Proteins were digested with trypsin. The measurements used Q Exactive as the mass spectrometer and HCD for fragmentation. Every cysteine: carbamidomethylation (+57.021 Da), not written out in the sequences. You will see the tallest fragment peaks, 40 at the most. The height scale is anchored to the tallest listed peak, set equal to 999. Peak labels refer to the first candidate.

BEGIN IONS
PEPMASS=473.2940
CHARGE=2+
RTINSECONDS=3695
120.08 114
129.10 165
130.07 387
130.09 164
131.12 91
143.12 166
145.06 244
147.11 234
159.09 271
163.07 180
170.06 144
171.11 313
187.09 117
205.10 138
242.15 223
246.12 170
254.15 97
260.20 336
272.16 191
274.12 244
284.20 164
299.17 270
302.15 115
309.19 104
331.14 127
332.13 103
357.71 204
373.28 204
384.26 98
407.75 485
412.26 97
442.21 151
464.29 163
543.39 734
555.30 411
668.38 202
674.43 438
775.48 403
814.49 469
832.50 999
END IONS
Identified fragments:
y1-H2O 129.10
y1-NH3 130.09
a2 143.12
y1 147.11
b2 171.11
b3-H2O 254.15
y2 260.20
b3 272.16
internal GLI 284.20
internal MGL 302.15
y3 373.28
y8-H2O++ 407.75
b5-H2O 442.21
p-H2O++ 464.29
y5 543.39
b6-H2O 555.30
b7-H2O 668.38
y6 674.43
y7 775.48
y8-H2O 814.49
y8 832.50
Top hit: LGTMGLILK
How sure: very strong
Modifications: none
Theoretical neutral mass: 944.5729 Da
Cleavages seen: 7 of 8
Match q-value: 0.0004
Order not fixed by the main ion series: G5-L6